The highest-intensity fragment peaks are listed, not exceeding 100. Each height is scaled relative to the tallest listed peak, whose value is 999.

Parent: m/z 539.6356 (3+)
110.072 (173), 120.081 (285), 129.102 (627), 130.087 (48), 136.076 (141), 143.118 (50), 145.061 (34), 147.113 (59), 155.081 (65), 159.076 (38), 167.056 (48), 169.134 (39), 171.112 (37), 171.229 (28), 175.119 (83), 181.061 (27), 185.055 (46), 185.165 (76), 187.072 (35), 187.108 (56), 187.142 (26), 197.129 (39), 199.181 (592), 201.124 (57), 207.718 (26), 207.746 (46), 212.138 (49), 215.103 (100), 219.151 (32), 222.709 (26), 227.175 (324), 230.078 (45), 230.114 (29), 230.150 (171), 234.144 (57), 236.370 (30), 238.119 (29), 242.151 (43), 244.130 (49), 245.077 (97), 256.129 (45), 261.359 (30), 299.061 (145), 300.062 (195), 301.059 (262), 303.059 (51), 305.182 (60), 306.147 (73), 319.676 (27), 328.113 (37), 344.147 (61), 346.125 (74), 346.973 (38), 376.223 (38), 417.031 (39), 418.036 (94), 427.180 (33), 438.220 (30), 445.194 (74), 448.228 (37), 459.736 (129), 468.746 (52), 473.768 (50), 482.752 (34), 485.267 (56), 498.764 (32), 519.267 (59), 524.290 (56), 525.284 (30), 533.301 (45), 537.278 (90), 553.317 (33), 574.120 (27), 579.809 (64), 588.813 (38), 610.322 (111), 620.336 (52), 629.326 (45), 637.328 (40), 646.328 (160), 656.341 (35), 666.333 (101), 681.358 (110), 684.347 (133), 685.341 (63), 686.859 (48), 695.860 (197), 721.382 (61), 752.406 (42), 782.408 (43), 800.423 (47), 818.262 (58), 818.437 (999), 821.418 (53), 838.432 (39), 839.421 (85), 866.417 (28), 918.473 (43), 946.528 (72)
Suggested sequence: LLVDETKPTSGTVTR
Posterior probability: 99%
Also possible: none found
PTMs: none
Molecular formula: C69H121N19O25
Calculated monoisotopic mass: 1615.8781 Da
Error: +4.2 ppm
Explained intensity: 37%
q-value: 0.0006
Precursor neutral mass: 1615.885 Da
Order not shown by the fragments: G11-T14
Marked peaks:
y1 175.119
a2 199.181
b2 227.175
int. DET-H2O 328.113
int. VDE 344.147
int. DET 346.125
int. VDET 445.194
y9^2+ 473.768
y10^2+ 524.290
y5 533.301
y11-H2O^2+ 579.809
y11^2+ 588.813
y6 620.336
y12-H2O^2+ 637.328
y12^2+ 646.328
y13-H2O^2+ 686.859
y13^2+ 695.860
y7 721.382
y14^2+ 752.406
y8-H2O 800.423
y8 818.437
y9 946.528

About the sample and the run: The protease here was trypsin. Instrument: Q Exactive, HCD.